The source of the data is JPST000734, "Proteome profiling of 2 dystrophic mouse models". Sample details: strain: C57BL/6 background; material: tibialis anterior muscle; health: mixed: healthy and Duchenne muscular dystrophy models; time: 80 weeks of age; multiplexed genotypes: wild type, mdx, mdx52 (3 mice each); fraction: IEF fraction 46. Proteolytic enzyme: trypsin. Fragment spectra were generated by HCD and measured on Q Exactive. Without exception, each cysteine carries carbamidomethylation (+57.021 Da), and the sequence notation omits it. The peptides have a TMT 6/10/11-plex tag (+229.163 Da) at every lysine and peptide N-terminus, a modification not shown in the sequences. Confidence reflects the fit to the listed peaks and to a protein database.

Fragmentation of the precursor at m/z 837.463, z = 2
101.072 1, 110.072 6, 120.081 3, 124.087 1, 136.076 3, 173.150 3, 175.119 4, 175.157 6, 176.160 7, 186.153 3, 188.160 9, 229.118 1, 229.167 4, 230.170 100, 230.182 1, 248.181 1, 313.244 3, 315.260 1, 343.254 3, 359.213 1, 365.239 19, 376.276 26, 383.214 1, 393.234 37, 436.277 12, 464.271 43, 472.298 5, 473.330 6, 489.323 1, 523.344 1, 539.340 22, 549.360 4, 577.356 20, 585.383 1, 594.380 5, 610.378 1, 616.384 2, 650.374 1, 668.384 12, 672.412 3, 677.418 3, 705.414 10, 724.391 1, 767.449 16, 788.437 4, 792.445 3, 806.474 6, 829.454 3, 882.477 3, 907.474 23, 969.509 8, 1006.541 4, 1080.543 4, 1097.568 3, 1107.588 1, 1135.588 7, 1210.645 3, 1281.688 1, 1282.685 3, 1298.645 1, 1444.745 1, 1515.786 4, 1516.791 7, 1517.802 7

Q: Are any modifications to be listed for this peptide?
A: No.

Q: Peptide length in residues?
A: 10 residues in total.

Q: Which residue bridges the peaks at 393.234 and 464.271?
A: It works out to 71.037, which fits alanine (A) (residue mass 71.037).

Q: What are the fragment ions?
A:
mz,ion
376.276,y1 +K
539.340,y2 +Y
668.384,y3 +E
767.449,y4 +V
882.477,y5 +D
969.509,y6 +S
1097.568,y7 +Q
1210.645,y8 +L
1281.688,y9 +A
393.234,b1 +Y
464.271,b2 +A
577.356,b3 +L
705.414,b4 +Q
792.445,b5 +S
907.474,b6 +D
1006.541,b7 +V
1135.588,b8 +E
1298.645,b9 +Y
650.374,y3-H2O
1080.543,y7-NH3
365.239,a1
436.277,a2
549.360,a3
677.418,a4
1107.588,a8
229.118,int(VE)
101.072,imm(Q)
136.076,imm(Y)
230.170,whole tag

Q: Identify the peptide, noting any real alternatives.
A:
#1 YALQSDVEYK (confident, 99%)

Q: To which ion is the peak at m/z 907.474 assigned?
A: m/z 907.474: b6, the first 6 residues (YALQSD), charge 1+.